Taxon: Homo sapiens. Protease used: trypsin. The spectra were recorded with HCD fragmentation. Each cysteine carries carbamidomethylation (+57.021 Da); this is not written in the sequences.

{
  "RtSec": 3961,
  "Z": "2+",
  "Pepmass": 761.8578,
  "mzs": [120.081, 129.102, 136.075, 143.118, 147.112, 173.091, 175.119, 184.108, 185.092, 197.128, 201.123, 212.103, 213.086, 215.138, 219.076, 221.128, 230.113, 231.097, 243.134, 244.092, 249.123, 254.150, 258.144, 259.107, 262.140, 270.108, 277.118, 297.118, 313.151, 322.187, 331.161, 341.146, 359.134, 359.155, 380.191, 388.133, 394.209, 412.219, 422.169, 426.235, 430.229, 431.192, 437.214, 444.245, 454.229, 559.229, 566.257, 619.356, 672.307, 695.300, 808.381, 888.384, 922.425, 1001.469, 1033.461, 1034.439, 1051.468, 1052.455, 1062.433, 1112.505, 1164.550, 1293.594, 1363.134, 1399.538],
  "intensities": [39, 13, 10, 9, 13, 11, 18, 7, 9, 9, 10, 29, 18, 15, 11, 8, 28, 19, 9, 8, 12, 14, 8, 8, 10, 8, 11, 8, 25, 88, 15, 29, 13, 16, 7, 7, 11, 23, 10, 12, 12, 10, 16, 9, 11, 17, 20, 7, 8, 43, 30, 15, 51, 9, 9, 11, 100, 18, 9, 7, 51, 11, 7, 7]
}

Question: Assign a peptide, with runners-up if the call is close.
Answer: AGTQ[Deamidated]IENIEEDFR 0.99

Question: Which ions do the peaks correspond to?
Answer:
y8 1051.468
y2 322.187
y9 1164.550
y7 922.425
y5 695.300
Imm-F 120.081
y6 808.381
b4-H2O 341.146
b3-H2O 212.103
b3 230.113
y4 566.257
int(TQ[Deamidated]) 231.097
int(TQ[Deamidated]-H2O) 213.086
y1 175.119
b4 359.155
y3 437.214
int(Q[Deamidated]I-CO) 215.138
a4 331.161
y10 1293.594
y8-NH3 1034.439
b5-H2O 454.229
int(Q[Deamidated]I) 243.134
y8-H2O 1033.461
int(EN) 244.092